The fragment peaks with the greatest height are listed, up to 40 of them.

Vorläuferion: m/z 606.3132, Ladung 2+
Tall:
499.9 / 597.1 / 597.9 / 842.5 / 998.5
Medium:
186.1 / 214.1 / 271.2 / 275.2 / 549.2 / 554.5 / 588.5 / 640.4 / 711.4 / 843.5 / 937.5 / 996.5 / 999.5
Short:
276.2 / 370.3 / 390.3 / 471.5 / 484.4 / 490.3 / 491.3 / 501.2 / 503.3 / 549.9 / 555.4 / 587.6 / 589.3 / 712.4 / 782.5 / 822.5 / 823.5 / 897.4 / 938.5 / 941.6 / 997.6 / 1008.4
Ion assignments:
a2 or y2-H2O	186.1
b2	214.1
b3	271.2
y3	275.2
b4	370.3
y4	390.3
y9++	471.5
b5-NH3	484.4
y10++	499.9
b5	501.2
y5	503.3
precursor-H2O++	597.1
y6	640.4
y7	711.4
y7 iso1	712.4
b8	822.5
y8	842.5
y8 iso1	843.5
b9	937.5
b9 iso1	938.5
y9	941.6
y10	998.5
y10 iso1	999.5
b10	1008.4
Peptide: NVGVMAHIDAGK 0.99
PTMs: none; Elemental formula: C51H86N16O16S; Calculated mass: 1210.6128 Da; Share of listed intensity explained: 72%; Bond coverage: 9 of 11; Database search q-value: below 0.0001; Residues the ladder does not order: N1-V2, G11-K12

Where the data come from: Organisms in this study: Bathymodiolus thermophilus and Bathymodiolus azoricus. Experimental condition: material: gill tissue. Enzymatic digestion was performed using trypsin. Low-resolution MS/MS; allow 0.5 m/z on fragment masses.